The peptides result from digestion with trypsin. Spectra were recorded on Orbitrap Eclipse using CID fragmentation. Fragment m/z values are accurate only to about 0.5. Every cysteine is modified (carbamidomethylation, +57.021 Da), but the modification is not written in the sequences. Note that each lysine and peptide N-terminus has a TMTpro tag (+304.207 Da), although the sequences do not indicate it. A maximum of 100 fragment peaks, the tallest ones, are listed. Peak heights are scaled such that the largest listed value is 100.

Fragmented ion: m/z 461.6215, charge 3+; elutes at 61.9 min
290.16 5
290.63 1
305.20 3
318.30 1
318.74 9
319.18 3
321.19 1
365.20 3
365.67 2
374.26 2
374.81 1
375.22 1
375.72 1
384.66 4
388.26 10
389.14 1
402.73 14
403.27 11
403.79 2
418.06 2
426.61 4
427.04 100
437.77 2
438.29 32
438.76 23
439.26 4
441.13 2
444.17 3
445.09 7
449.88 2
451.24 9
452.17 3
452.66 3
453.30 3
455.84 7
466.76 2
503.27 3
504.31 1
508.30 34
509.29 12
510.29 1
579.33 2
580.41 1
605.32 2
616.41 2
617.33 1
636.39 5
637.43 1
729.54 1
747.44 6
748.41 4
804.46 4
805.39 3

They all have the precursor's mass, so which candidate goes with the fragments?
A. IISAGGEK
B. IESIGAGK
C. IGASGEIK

Candidate B: IESIGAGK. Compare the matched b and y ions: 7 for A, 10 for B and 3 for C.

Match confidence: confident
Interpreted peaks:
y3(2+) 290.16
y4(2+) 318.74
b4-H2O(2+) 365.20
b4(2+) 374.26
b5(2+) 402.73
b6(2+) 438.29
y1 451.24
y1+i 452.17
y2 508.30
y2+i 509.29
y3 579.33
b3-H2O 616.41
y4 636.39
y4+i 637.43
b4 747.44
b5 804.46